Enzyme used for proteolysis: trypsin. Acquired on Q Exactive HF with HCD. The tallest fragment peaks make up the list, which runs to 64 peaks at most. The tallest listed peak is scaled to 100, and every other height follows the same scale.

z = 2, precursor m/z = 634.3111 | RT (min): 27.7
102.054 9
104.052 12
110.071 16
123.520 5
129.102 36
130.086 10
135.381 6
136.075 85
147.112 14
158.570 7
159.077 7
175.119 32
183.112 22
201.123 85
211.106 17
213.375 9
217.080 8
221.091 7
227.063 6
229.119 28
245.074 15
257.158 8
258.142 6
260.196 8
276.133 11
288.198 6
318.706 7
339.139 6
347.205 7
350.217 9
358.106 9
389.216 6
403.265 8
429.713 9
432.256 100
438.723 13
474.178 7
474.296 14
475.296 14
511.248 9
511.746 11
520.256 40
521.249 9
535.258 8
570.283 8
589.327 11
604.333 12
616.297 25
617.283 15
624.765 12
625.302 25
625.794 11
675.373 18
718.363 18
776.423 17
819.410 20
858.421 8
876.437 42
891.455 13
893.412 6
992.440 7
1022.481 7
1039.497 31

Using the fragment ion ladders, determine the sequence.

The neutral mass calculated from the precursor m/z 634.3111 and charge 2+ is 1266.608 Da.

y ions in order from the C-terminus, measured from water plus a proton (19.018):
y1 147.112: +128.094 = K
y3 403.265: +256.153 = perhaps K + Q (order unknown)
y4 474.296: +71.031 = A
y5 589.327: +115.031 = D
y6 718.363: +129.036 = E
y7 819.410: +101.047 = T
y8 876.437: +57.027 = G
y9 1039.497: +163.060 = Y
Subtract the last y ion from the whole peptide (MH+): 228.12 = perhaps D + L/I, or E + V (order unknown)

Together the steps give (228.12 Da)YGTEDA(256.153 Da)K, with each open stretch written as its mass.

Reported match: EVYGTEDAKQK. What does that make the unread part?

228.12 Da is EV, whose residues add up to 228.111.
256.153 Da is KQ, whose residues add up to 256.154.
Total: 1266.609 Da calculated, 1266.608 Da from the precursor.

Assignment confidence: 99%
Ion assignments:
a1: 102.05
y1-H2O: 129.10
y1-NH3: 130.09
imm Y: 136.08
y1: 147.11
GT internal: 159.08
a2: 201.12
b2-H2O: 211.11
ED-CO internal: 217.08
YG internal: 221.09
ED-H2O internal: 227.06
b2: 229.12
ED internal: 245.07
y2-H2O: 257.16
y2-NH3: 258.14
y3: 403.27
y8-H2O 2+: 429.71
y8 2+: 438.72
y4: 474.30
y9-H2O 2+: 511.25
y9-NH3 2+: 511.75
y9 2+: 520.26
y5: 589.33
precursor-H2O 2+: 625.30
precursor-NH3 2+: 625.79
y6: 718.36
y7: 819.41
y8-H2O: 858.42
y8: 876.44
y9-NH3: 1022.48
y9: 1039.50